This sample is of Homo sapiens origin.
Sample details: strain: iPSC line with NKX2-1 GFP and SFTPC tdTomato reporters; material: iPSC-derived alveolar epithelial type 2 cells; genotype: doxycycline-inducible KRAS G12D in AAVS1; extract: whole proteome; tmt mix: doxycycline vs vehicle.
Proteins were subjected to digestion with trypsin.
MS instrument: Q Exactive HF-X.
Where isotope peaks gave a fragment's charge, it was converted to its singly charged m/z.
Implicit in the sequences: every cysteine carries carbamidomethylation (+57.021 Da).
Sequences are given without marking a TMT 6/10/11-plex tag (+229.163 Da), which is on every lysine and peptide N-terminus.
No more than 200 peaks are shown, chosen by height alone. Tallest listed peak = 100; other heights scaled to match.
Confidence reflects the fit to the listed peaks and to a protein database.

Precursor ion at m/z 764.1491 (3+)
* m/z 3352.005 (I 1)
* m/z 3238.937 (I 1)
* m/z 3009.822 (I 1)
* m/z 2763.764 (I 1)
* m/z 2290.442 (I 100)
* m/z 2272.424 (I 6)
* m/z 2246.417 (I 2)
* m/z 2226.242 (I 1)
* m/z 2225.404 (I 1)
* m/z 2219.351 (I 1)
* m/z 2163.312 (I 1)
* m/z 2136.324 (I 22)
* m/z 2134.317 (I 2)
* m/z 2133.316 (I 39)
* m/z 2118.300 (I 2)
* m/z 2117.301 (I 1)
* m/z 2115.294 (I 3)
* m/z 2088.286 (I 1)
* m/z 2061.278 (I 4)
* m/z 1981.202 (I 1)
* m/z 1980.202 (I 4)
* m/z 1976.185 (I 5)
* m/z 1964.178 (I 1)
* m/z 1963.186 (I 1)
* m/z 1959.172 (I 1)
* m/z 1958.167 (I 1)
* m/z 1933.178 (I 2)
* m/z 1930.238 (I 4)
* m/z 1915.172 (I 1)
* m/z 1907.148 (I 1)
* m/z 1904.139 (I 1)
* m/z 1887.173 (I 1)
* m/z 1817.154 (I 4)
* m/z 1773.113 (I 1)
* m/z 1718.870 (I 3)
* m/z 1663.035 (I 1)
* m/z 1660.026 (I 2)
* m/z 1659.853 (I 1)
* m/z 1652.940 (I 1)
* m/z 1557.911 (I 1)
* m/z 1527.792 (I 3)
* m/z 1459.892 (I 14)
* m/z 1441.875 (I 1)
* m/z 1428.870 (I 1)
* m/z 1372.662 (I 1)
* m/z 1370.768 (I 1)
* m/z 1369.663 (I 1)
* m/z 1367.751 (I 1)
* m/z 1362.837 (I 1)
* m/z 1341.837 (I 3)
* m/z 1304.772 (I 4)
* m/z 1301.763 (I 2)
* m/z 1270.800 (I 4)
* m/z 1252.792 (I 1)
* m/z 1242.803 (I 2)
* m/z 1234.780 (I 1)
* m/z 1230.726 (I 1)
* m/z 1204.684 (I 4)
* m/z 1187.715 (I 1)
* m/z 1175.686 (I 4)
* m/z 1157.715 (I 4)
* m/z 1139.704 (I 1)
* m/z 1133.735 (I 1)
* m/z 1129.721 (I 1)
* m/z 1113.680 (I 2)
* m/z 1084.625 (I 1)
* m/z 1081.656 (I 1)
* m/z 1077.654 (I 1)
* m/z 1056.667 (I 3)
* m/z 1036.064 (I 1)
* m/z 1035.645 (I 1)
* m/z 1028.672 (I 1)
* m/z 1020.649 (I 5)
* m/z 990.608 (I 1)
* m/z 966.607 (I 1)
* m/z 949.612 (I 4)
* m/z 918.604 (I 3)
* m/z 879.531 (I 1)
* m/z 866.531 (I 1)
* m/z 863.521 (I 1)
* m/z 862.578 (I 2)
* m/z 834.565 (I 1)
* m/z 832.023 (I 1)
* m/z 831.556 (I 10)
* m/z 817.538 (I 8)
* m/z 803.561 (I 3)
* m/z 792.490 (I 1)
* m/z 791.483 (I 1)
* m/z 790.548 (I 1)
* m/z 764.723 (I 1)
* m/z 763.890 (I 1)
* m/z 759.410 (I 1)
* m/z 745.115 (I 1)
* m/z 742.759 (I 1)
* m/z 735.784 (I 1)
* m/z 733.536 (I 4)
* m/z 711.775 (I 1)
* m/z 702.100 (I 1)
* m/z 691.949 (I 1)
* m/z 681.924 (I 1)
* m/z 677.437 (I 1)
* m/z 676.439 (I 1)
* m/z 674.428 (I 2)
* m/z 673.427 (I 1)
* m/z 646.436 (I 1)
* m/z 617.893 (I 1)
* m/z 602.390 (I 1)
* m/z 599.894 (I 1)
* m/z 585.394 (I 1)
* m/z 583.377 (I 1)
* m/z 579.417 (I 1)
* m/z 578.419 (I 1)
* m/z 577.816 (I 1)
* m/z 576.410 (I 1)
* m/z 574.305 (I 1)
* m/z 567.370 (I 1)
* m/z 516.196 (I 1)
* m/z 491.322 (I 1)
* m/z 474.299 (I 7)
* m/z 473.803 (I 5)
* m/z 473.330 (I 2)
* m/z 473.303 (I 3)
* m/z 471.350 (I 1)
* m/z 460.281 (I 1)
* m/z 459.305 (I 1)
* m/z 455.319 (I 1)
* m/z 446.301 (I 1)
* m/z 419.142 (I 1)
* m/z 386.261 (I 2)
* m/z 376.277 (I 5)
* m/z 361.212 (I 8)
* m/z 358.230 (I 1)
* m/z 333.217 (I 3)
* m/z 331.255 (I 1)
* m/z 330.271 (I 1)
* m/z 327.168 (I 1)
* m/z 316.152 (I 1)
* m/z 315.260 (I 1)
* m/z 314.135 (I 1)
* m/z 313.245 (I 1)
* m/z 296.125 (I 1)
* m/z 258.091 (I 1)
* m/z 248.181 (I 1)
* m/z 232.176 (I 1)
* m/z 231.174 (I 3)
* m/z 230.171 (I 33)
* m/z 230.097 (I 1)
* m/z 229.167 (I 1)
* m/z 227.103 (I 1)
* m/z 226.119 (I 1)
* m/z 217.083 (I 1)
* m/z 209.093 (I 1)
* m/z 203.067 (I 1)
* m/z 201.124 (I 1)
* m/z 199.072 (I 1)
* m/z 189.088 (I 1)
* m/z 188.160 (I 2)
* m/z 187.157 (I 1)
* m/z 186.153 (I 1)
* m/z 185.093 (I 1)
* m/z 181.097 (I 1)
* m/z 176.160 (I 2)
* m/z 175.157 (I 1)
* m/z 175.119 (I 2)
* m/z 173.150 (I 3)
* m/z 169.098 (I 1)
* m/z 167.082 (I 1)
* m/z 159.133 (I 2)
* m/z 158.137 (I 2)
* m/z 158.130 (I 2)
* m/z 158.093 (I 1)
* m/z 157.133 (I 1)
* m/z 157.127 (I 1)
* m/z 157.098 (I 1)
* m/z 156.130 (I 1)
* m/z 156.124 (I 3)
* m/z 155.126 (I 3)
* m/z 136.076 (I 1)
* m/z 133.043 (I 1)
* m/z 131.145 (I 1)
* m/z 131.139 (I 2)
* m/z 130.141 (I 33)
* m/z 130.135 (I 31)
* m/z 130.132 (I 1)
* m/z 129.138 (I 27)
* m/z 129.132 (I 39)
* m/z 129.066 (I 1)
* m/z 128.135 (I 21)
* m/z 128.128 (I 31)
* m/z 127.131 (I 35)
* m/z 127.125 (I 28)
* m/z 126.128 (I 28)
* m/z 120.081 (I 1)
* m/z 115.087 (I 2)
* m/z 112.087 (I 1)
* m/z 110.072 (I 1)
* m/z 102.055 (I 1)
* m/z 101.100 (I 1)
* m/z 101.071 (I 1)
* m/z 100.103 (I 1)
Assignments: 101.071 imm Q, 102.055 imm E, 126.128 tag reporter, 127.125 tag reporter, 127.131 tag reporter, 128.128 tag reporter, 128.135 tag reporter, 129.132 tag reporter, 129.138 tag reporter, 130.132 tag reporter, 130.135 tag reporter, 130.141 tag reporter, 131.139 tag reporter, 131.145 tag reporter, 230.171 cleaved tag, 231.174 cleaved tag isotope, 232.176 cleaved tag 2nd isotope, 327.168 PQT internal, 333.217 a1, 361.212 b1, 376.277 y1, 446.301 a2, 474.299 b2, 567.370 y6++, 583.377 KPQ internal, 617.893 y7++, 681.924 y8++, 733.536 y2, 803.561 a3, 831.556 b3, 862.578 y3, 949.612 y4, 1020.649 y5, 1028.672 a5, 1056.667 b5, 1129.721 a6, 1133.735 y6, 1139.704 b6-H2O, 1157.715 b6, 1234.780 y7, 1242.803 a7, 1252.792 b7-H2O, 1270.800 b7, 1341.837 b8, 1362.837 y8, 1428.870 b9, 1441.875 y9-H2O, 1459.892 y9, 1557.911 b10, 1817.154 y10, 1887.173 a11, 1915.172 b11, 1930.238 y11, 2290.442 prec
Matches:
1. MIKPQTLASEKK, secure, 99%
Modified residues: only the fixed ones
Chemical formula: C92[13C]16H188N20[15N]4O26S
Calculated monoisotopic mass: 2289.4265 Da
Mass error: -0.5 ppm
Matched intensity: 71%
Species: Homo sapiens
Order taken from the database: none